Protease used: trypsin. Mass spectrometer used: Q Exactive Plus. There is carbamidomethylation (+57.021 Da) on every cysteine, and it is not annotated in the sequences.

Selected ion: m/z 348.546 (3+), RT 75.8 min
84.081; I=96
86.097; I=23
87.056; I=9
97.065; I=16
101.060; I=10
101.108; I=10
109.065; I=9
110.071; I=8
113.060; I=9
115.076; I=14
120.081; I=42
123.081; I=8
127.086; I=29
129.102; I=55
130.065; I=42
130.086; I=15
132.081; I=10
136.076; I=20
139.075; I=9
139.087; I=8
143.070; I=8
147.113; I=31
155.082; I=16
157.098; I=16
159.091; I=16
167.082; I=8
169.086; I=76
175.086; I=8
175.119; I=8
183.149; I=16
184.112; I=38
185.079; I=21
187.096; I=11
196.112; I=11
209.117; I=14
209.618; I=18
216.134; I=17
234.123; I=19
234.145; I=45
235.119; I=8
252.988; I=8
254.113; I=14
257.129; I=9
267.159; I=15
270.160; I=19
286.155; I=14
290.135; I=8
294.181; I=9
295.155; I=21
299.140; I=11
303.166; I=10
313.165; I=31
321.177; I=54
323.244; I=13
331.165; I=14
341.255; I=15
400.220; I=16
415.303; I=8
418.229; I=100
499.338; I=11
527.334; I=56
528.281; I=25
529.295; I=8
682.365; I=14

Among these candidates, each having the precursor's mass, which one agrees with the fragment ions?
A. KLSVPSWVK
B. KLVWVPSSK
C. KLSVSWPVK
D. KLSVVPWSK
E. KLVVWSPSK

B, i.e. KLVWVPSSK.

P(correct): 0.99
Assignments: y1 at 147.113, y2 at 234.145, y3 at 321.177, y4 at 418.229, y4(2+) at 209.618, b3 at 341.255, b4 at 527.334, y1-H2O at 129.102, y1-NH3 at 130.086, y2-H2O at 216.134, y3-H2O at 303.166, y4-H2O at 400.220, b3-H2O at 323.244, a1 at 101.108, a4 at 499.338, imm(K-NH3) at 84.081, imm(L/I) at 86.097, imm(W) at 159.091